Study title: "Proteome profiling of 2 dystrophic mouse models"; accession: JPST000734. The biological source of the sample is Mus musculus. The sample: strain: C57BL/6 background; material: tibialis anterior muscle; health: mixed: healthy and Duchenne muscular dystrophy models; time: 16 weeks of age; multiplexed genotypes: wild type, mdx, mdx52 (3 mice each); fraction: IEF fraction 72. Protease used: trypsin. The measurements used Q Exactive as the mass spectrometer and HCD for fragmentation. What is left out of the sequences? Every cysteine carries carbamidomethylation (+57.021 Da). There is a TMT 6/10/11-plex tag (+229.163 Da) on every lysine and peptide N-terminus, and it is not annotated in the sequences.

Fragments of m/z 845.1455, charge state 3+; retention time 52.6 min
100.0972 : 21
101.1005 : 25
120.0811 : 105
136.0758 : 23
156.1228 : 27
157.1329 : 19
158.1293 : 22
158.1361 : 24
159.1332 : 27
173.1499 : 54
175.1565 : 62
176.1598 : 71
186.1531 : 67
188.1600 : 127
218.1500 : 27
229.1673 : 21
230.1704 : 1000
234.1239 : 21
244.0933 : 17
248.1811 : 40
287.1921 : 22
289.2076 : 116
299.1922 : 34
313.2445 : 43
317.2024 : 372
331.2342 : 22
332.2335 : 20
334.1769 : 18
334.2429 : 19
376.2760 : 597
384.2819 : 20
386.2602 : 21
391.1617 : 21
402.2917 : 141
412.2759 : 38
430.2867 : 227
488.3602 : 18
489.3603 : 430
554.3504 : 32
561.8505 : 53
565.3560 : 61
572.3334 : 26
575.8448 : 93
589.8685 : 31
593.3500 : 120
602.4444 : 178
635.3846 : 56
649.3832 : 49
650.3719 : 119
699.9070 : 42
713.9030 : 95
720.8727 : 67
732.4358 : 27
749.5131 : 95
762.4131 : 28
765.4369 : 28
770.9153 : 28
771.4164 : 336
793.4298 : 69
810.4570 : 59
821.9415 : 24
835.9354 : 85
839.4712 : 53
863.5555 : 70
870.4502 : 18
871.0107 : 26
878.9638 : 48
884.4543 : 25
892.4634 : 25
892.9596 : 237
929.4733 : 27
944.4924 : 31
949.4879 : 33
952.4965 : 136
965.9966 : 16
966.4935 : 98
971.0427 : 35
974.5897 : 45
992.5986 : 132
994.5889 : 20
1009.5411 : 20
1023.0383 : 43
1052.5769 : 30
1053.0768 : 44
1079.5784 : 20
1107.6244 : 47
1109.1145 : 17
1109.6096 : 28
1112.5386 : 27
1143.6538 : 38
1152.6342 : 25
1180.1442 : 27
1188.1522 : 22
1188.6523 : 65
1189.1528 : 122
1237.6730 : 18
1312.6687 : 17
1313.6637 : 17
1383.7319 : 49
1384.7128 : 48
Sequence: SIYGE[Methyl]KFEDENFILK
Conf.: fairly confident, 90%
Runners-up: none
Calculated mass: 2532.4084 Da
Precursor mass error: +2.5 ppm
Protein's organism: Mus musculus
Observed mass: 2532.415 Da
Assignments:
mz,ion
120.0811,imm F
136.0758,imm Y
230.1704,cleaved tag
244.0933,EN internal
289.2076,a1
317.2024,b1
334.1769,IYG internal
376.2760,y1
391.1617,ENF internal
402.2917,a2
412.2759,b2-H2O
430.2867,b2
489.3603,y2
565.3560,a3
575.8448,b6++
593.3500,b3
602.4444,y3
649.3832,b7++
650.3719,b4
713.9030,b8++
749.5131,y4
762.4131,b9-H2O++
765.4369,a5
771.4164,b9++
793.4298,b5
835.9354,b10++
839.4712,parent-NH3+++
863.5555,y5
884.4543,b11-NH3++
892.9596,b11++
966.4935,b12++
971.0427,y12++
974.5897,y6-H2O
992.5986,y6
1023.0383,b13++
1052.5769,y13++
1053.0768,y13++ M+1
1079.5784,b14++
1107.6244,y7
1109.1145,y14++
1109.6096,y14++ M+1
1383.7319,y9